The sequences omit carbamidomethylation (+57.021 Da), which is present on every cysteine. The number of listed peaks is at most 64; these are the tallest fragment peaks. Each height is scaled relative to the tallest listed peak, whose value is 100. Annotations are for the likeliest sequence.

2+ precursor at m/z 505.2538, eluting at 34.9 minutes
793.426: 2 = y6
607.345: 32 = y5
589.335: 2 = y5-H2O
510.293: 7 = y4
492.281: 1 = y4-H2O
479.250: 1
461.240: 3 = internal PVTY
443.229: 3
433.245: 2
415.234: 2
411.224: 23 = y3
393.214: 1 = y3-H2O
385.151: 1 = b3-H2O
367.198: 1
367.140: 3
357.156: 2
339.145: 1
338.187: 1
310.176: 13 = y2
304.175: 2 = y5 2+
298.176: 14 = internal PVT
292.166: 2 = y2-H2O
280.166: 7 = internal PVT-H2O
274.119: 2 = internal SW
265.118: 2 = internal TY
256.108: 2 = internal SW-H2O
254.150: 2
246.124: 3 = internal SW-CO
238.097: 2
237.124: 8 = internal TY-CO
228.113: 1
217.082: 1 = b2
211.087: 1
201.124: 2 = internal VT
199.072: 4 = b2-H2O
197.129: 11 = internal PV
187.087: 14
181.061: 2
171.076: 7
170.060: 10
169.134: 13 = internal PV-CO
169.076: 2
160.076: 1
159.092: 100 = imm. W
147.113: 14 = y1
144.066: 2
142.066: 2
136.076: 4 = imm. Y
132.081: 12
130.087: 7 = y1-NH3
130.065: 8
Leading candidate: ESWPVTYK, 99%
Mods: none | Calculated mass: 1008.4916 Da | Share of listed intensity explained: 78% | Backbone bonds with an ion: 6 of 7 | Protein: Ig mu chain C region (IGHM, A0A3Q2H908) | Order taken from the database: E1-S2

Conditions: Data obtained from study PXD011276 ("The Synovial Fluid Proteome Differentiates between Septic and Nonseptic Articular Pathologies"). The biological source of the sample is Equus caballus. Recorded for this sample: material: synovial fluid; health: osteochondrosis; extract: ProteoMiner low-abundance protein enrichment, on-bead tryptic digest. The proteins underwent trypsin digestion. The mass spectrometer was Q Exactive.